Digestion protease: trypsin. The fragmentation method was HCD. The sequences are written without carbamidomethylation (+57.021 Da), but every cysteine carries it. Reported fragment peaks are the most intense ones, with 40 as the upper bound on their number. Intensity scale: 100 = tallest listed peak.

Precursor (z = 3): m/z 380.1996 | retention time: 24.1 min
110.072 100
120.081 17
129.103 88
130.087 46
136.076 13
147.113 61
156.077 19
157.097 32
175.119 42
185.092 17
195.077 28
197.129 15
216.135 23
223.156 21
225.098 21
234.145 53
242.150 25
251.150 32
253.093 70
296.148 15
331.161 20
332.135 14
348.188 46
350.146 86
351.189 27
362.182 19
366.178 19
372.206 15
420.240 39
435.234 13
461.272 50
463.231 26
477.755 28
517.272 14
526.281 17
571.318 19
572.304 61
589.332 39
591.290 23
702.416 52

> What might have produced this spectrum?
#1 SPDHIQLNSK (confidence 0.99)

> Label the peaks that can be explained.
imm(H) (110.072) | y1-H2O+ (129.103) | y1-NH3+ (130.087) | y1+ (147.113) | a2+ (157.097) | b2+ (185.092) | y2-H2O+ (216.135) | internal HI-CO (223.156) | internal DH-CO (225.098) | y2+ (234.145) | internal IQ (242.150) | internal HI (251.150) | internal DH (253.093) | y3-NH3+ (331.161) | y3+ (348.188) | internal PDH (350.146) | y9+++ (351.189) | internal DHI (366.178) | y7++ (420.240) | y4+ (461.272) | internal PDHI (463.231) | y8++ (477.755) | y9-H2O++ (517.272) | y9++ (526.281) | y5-H2O+ (571.318) | y5-NH3+ (572.304) | y5+ (589.332) | internal PDHIQ (591.290) | y6+ (702.416)